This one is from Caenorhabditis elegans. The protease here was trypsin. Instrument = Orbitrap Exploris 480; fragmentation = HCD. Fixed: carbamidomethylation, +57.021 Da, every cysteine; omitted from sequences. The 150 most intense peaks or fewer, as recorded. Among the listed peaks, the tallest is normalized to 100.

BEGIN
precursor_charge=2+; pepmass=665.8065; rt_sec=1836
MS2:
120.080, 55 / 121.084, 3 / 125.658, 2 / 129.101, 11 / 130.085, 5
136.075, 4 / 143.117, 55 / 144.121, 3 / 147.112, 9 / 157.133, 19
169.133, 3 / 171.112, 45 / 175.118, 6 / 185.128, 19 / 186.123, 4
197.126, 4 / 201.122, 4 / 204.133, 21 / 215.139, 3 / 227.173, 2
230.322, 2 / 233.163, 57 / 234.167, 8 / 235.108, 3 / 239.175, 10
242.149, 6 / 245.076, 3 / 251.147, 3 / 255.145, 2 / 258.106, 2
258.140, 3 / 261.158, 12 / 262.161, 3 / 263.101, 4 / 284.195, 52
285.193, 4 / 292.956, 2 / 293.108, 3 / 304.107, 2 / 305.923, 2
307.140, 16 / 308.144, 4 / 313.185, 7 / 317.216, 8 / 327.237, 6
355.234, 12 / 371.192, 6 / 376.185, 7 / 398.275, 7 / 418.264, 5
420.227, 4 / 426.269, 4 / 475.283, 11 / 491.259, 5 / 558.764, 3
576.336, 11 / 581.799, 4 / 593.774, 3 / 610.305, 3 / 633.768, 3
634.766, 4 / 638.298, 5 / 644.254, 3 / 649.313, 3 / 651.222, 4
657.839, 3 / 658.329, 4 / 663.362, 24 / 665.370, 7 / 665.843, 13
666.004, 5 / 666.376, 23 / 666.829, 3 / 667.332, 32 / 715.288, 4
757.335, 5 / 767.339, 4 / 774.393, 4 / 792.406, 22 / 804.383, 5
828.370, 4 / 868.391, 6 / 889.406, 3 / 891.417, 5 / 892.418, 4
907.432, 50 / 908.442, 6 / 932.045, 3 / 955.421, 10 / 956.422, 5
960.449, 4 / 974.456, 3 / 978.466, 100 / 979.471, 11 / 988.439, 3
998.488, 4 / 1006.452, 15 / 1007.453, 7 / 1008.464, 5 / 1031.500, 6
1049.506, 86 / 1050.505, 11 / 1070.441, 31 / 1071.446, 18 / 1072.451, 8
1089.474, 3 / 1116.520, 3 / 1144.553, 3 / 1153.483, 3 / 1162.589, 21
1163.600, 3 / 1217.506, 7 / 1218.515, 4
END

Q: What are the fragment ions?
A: 233.163 a2, 120.080 immonium F, 1070.441 y9, 1071.446 y9 isotope, 307.140 y2, 1006.452 b9-H2O, 261.158 b2, 129.101 y1-H2O, 955.421 y8, 147.112 y1, 234.167 a2 isotope, 1072.451 y9 2nd isotope, 1007.453 b9-H2O isotope, 376.185 b3, 1217.506 y10, 868.391 y7, 491.259 y4, 130.085 y1-NH3, 804.383 y7-CH4SO, 638.298 y5, 891.417 y8-CH4SO, 956.422 y8 isotope, 1008.464 b9-H2O 2nd isotope, 767.339 y6, 892.418 y8-CH4SO isotope, 420.227 y3, 308.144 y2 isotope, 1218.515 y10 isotope, 121.084 immonium F isotope, 262.161 b2 isotope

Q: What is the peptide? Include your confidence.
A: {"LFDSTEM[Oxidation]AICK": 0.99}

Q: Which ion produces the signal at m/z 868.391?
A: The peak at m/z 868.391 belongs to y7, i.e. the last 7 residues (TEMAICK), charge 1+.

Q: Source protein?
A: Protein CLASP-2 (cls-2, P32744), residues 867 to 877.

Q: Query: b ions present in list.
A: b2 and b3.

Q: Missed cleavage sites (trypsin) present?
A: None were missed.